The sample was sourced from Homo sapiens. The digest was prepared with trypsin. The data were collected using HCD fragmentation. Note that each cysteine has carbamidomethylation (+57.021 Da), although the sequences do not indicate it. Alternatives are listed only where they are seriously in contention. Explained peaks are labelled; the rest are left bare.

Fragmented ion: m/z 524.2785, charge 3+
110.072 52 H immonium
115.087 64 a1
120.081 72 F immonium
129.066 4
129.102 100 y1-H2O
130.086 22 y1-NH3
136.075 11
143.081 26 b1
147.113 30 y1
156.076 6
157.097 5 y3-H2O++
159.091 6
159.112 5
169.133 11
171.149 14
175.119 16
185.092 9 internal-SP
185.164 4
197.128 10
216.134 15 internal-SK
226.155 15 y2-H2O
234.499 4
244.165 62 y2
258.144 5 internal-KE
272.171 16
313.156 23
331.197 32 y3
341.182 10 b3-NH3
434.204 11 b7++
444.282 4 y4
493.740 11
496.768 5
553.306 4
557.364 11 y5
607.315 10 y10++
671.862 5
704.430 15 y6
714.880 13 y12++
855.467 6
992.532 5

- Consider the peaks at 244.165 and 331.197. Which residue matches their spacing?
  A residue mass of 87.032, that of serine (S), matches the observed gap of 87.032.

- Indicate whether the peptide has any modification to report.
  Modified: yes (carbamylation on the N-terminus).

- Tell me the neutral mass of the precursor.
  From (m/z − 1.00728) × 3 we get 1569.814 Da.

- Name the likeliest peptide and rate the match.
  (carb)-VSKEQDHFLISPK - firm, 99%

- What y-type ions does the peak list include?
  y1, y2, y3, y4, y5, y6, y10 and y12.

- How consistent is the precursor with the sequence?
  m/z (calc) = 524.2790; error = -0.9 ppm.

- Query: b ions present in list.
  b1 and b7.

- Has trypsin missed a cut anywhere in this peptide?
  Cleavage did not occur after K3; the total is 1.